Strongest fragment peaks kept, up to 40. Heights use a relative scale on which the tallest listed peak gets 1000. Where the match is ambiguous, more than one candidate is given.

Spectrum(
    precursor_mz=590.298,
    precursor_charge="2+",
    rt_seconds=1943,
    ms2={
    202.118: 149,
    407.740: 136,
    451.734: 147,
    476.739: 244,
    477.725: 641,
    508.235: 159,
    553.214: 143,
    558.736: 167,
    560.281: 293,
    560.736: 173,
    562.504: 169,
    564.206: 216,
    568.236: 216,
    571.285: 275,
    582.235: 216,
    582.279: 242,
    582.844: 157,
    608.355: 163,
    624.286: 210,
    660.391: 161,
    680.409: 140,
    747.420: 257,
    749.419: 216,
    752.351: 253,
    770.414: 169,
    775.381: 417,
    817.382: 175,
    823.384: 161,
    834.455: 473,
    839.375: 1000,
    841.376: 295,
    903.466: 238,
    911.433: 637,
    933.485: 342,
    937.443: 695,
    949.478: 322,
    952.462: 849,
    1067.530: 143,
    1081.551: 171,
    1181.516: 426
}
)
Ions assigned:
y8++	476.739
y5	624.286
y6	752.351
y7-CH4SO	775.381
y7	839.375
y8	952.462
First choice: LNLSQMM[Oxidation]AQK (possible, 50%); else LNLSQM[Oxidation]MAQK (possible, 40%)
Same sequence; the site is what is uncertain.
Source protein: Dihydrolipoyl dehydrogenase (CCNA_00346, A0A0H3C3C8)
Location: 79-88
Organism: Caulobacter vibrioides
Measured neutral mass: 1178.581 Da

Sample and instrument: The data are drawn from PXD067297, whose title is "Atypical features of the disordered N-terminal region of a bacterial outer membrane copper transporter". Biological source: Caulobacter vibrioides NA1000. Experimental condition: strain: NA1000; medium: PYE. Protein digestion was performed with trypsin. Instrument of acquisition: timsTOF Pro.